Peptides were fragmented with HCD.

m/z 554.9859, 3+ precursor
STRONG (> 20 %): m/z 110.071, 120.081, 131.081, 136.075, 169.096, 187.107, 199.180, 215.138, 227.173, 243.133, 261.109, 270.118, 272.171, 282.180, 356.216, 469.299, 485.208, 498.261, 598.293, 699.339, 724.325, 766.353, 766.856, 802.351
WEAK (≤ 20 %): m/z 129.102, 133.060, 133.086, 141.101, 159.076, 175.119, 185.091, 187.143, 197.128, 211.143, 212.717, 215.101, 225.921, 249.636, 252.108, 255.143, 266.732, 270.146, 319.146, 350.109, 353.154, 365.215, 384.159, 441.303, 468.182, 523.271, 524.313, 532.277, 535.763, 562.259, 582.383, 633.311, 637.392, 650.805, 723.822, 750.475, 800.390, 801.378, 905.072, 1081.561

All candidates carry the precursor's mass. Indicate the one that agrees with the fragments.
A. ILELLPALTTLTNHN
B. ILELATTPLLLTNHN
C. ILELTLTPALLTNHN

A.

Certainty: 0.99
Peak identities: 199.180 a2; 227.173 b2; 270.118 y2; 356.216 b3; 485.208 y4; 699.339 y6; 469.299 b4; 282.180 internal LPA; 110.071 imm H; 598.293 y5; 800.390 y7; 532.277 y10-H2O^2; 582.383 b5; 384.159 y3; 252.108 y2-H2O; 468.182 y4-NH3; 441.303 a4; 353.154 internal TNH; 1081.561 y10; 750.475 b7; 133.060 y1